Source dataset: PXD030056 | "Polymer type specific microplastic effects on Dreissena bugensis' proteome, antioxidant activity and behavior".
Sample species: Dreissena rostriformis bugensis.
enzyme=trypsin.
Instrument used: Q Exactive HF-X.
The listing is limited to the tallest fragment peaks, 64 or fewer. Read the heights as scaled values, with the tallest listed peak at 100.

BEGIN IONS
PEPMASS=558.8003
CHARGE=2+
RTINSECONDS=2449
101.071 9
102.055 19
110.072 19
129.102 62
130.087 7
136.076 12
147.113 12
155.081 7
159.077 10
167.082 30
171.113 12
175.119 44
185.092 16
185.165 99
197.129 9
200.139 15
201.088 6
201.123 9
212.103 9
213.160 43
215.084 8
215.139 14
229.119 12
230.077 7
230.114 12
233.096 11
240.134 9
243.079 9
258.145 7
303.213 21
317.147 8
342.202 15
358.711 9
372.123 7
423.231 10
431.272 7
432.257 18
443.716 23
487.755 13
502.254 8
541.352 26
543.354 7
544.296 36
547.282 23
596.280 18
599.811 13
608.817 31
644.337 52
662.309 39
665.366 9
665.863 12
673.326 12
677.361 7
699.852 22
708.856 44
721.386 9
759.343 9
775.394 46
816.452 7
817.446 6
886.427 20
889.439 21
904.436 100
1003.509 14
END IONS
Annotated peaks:
102.055 → E immonium
175.119 → y1
185.165 → a2
201.123 → int. VE-CO
213.160 → b2
229.119 → int. VE
240.134 → int. EK-H2O
258.145 → int. EK
303.213 → y2
342.202 → b3
432.257 → y3
443.716 → y7-H2O 2+
502.254 → y8 2+
547.282 → y4
662.309 → y5
775.394 → y6
886.427 → y7-H2O
904.436 → y7
1003.509 → y8
Peptide matches:
- LVEIDDEKR | almost certain, 99%
Mods: none
Monoisotopic mass: 1115.5823 Da
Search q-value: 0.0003
Residues the ladder does not order: none